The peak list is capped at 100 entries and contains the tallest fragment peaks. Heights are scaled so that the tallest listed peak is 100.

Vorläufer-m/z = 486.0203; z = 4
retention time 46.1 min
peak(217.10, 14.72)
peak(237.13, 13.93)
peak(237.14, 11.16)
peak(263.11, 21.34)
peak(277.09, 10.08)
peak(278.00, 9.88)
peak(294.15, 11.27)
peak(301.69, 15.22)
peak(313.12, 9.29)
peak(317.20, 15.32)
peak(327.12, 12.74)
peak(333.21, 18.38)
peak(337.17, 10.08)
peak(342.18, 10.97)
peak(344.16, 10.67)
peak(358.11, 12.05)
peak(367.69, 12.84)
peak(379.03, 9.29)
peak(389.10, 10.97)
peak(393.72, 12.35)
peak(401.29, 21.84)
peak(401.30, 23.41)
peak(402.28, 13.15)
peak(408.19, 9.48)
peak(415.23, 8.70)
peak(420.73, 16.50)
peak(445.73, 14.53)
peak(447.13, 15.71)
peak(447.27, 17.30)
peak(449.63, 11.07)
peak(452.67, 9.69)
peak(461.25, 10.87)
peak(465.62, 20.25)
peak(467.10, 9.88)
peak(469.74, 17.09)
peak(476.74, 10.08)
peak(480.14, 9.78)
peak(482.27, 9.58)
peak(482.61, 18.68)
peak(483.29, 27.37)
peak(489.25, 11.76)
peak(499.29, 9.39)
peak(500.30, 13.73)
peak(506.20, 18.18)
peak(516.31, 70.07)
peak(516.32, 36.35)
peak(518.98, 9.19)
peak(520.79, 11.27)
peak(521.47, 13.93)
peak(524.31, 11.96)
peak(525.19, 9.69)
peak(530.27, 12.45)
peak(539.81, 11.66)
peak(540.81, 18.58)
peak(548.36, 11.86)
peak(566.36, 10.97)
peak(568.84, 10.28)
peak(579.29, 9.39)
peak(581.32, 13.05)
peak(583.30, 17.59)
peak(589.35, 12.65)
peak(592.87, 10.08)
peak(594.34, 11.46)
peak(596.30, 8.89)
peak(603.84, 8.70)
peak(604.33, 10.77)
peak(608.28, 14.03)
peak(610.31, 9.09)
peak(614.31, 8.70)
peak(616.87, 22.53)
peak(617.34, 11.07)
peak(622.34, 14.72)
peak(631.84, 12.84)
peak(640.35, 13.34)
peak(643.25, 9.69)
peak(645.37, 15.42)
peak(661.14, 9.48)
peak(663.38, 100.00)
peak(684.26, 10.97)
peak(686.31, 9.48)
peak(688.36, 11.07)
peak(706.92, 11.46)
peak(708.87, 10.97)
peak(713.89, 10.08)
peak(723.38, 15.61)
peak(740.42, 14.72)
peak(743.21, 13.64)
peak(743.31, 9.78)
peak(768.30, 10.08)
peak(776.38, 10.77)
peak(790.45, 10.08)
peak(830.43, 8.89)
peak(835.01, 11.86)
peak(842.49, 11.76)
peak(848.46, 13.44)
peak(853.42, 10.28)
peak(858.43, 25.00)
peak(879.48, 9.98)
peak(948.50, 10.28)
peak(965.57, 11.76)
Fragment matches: 237.13 is b2+, 401.29 is y3+, 447.27 is b4+, 489.25 is y8++, 499.29 is y4-NH3+, 516.31 is y4+, 539.81 is b9++, 594.34 is b5+, 604.33 is b10++, 645.37 is y5-H2O+, 663.38 is y5+, 723.38 is b6+
Interpretation: HVLPFEKINEAFDLLR 0.99
Formula: C91H141N23O24; Calculated monoisotopic mass: 1940.0520 Da; Mass error: +0.1 ppm; Backbone bonds with an ion: 10 of 15; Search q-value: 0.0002; Taxon: Mus musculus; Order not fixed by the main ion series: H1-V2, L3-P4, K7-I8, L14-R16

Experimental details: The sample was sourced from Mus musculus. The sample: material: liver; extract: endogenous peptide extract. The peptides were measured without protease digestion. The measurements were made on timsTOF HT.